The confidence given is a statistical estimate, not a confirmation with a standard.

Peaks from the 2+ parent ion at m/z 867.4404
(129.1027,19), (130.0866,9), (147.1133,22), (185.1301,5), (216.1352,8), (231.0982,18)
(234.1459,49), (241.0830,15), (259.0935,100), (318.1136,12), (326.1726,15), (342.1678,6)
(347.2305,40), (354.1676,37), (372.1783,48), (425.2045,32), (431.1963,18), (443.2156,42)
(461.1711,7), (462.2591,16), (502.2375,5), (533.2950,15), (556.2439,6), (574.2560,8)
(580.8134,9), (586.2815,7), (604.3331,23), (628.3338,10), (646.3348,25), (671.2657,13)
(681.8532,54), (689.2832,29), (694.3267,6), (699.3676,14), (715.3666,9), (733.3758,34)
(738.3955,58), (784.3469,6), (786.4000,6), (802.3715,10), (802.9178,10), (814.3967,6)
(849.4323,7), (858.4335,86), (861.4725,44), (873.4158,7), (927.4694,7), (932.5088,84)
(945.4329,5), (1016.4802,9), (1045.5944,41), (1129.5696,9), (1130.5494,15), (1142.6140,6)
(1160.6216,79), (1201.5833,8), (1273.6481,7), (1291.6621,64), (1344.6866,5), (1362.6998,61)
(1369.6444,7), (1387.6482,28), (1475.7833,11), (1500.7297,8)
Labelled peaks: {"129.1027": "y1-H2O", "130.0866": "y1-NH3", "147.1133": "y1", "185.1301": "IA internal", "216.1352": "y2-H2O", "231.0982": "a2", "234.1459": "y2", "241.0830": "b2-H2O", "259.0935": "b2", "318.1136": "AMD internal", "347.2305": "y3", "354.1676": "b3-H2O", "372.1783": "b3", "425.2045": "b4-H2O", "431.1963": "IAMD internal", "443.2156": "b4", "462.2591": "y4", "533.2950": "y5", "556.2439": "b5-H2O", "574.2560": "b5", "580.8134": "y11^2", "604.3331": "y6", "646.3348": "y12^2", "681.8532": "y13^2", "689.2832": "b6", "694.3267": "b13^2", "715.3666": "y7-H2O", "733.3758": "y7", "738.3955": "y14^2", "802.3715": "b7", "802.9178": "y15^2", "858.4335": "parent-H2O^2", "861.4725": "y8", "932.5088": "y9", "1045.5944": "y10", "1130.5494": "b10", "1142.6140": "y11-H2O", "1160.6216": "y11", "1201.5833": "b11", "1273.6481": "y12-H2O", "1291.6621": "y12", "1344.6866": "y13-H2O", "1362.6998": "y13", "1369.6444": "b13-H2O", "1387.6482": "b13", "1475.7833": "y14", "1500.7297": "b14"}
Assignment: EEIAMDIAKEAADLSK
Est. probability: 99%
Not ruled out: none in contention
Modified residues: none | Monoisotopic mass: 1732.8553 Da | Explained intensity: 91% | Cleavages seen: 15 of 15 | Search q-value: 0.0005 | From protein: Archaeal histone A (HMmA, Q6M085) | Location: 34-49

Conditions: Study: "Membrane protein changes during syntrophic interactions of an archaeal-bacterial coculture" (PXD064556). The study covers Nitratidesulfovibrio vulgaris str. Hildenborough and Methanococcus maripaludis S2. The sample: material: whole cells; medium: CCMA medium, anaerobic, 37 °C; time: stationary phase. Protease used: trypsin. How were the spectra acquired? On Orbitrap Exploris 480, using HCD.